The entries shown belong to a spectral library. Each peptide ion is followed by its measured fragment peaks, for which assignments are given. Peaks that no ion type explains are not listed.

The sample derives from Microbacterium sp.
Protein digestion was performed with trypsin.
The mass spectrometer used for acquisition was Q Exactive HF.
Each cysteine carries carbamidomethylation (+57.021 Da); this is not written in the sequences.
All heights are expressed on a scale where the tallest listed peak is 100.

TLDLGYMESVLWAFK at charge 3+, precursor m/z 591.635
(129.102 14) [y(1)-H2O]
(136.076 55) [imm Y]
(147.113 21) [y(1)]
(159.092 25) [imm W]
(187.144 100) [a(2)]
(261.090 19) [ME internal]
(294.183 21) [y(2)]
(330.163 19) [b(3)]
(365.219 27) [y(3)]
(551.297 46) [y(4)]
(664.383 65) [y(5)]
(850.483 48) [y(7)]
Probability: 99%

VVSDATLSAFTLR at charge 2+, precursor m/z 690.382
(145.097 4) [AT-CO internal]
(171.149 100) [a(2)]
(173.092 6) [AT internal]
(175.119 12) [y(1)]
(187.108 4) [VS internal]
(199.144 39) [b(2)]
(203.066 6) [SD internal]
(215.139 3) [TL internal]
(268.166 3) [b(3)-H2O]
(274.103 9) [SDA internal]
(286.177 4) [b(3)]
(288.203 3) [y(2)]
(302.135 3) [VSD internal]
(373.170 7) [VSDA internal]
(375.152 3) [SDAT internal]
(383.192 3) [b(4)-H2O]
(389.251 5) [y(3)]
(401.204 4) [b(4)]
(536.318 8) [y(4)]
(555.277 3) [b(6)-H2O]
(607.356 11) [y(5)]
(694.389 43) [y(6)]
(807.473 29) [y(7)]
(908.521 36) [y(8)]
(979.559 23) [y(9)]
(1094.585 16) [y(10)]
(1163.605 8) [y(11)-H2O]
(1181.616 92) [y(11)]
(1280.691 3) [y(12)]
Probability: 99%